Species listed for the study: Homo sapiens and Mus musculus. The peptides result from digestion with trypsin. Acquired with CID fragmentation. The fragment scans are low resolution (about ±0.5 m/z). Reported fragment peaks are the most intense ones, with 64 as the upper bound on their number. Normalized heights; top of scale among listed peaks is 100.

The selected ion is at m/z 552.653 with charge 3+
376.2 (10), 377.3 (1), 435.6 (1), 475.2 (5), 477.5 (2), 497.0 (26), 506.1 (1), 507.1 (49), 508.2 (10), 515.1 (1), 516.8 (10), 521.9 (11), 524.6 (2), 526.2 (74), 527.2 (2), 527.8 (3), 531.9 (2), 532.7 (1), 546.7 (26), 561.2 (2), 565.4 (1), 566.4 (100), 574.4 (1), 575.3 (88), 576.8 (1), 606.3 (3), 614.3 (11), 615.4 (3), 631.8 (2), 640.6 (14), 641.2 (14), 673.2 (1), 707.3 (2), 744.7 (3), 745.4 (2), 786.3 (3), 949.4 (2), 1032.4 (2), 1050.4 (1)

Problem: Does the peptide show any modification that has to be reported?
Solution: Affirmative: a TMT 6/10/11-plex tag on the N-terminus and a TMT 6/10/11-plex tag on K10.

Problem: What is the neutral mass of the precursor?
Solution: That works out to 1654.937 Da: (m/z − 1.00728) × 3.

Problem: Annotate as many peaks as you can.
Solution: 376.2 = y1 +K(+229.16) | 507.1 = y2 +M | 606.3 = y3 +V | 707.3 = y4 +T | 614.3 = y8^2+ | 786.3 = b5 | 949.4 = b6 +Y | 475.2 = b6^2+ | 575.3 = b8^2+ +TV | 641.2 = b9^2+ +M | 1032.4 = b7-H2O | 516.8 = b7-H2O^2+ | 566.4 = b8-H2O^2+ | 631.8 = b9-H2O^2+ | 526.2 = b7^2+ or b3-H2O | 546.7 = precursor-H2O^3+ | 377.3 = y1 13C | 508.2 = y2 13C

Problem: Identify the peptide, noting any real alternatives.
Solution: {"(+229.16)-VTNELYTVMK(+229.16)": "secure"}